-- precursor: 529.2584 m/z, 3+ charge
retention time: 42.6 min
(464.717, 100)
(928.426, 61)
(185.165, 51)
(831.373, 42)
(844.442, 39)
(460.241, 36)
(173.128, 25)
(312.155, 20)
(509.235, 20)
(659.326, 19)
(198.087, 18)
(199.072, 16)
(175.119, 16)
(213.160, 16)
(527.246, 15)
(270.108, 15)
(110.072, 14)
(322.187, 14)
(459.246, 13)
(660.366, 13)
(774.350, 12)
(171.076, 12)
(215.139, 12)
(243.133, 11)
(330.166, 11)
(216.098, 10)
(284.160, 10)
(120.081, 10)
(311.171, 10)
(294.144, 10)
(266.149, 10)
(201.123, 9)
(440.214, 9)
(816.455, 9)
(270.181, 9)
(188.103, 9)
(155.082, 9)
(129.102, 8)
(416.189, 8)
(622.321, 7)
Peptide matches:
  QSIESLPGDEAHFR	99%
Calculated mass: 1584.7532 Da
Mass error: +0.1 ppm
Backbone bonds with an ion: 8 of 13
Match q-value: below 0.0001
Protein: Peptidase, M20 (Glutamate carboxypeptidase) family (MXAN_6011, Q1CZM7)
Position in protein: 265-278
Species: Myxococcus xanthus
Assignments:
* 464.72 = y8 2+
* 928.43 = y8
* 831.37 = y7
* 173.13 = internal SI-CO
* 312.16 = b3-NH3
* 659.33 = y5
* 198.09 = b2-H2O
* 199.07 = b2-NH3
* 175.12 = y1
* 527.25 = b5-H2O
* 270.11 = internal PGD
* 110.07 = immonium H
* 322.19 = y2
* 459.25 = y3
* 774.35 = y6
* 215.14 = internal IE-CO
* 243.13 = internal IE
* 330.17 = y5 2+
* 216.10 = b2
* 120.08 = immonium F
* 311.17 = b3-H2O
* 201.12 = internal SI
* 440.21 = b4-H2O
* 188.10 = a2
* 155.08 = internal PG
* 416.19 = y7 2+

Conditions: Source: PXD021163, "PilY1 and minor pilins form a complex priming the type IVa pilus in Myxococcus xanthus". Material from Myxococcus xanthus DK 1622 was analysed. Experimental condition: strain: DK1622 derivative. Proteins were subjected to digestion with trypsin. Acquired on Q Exactive.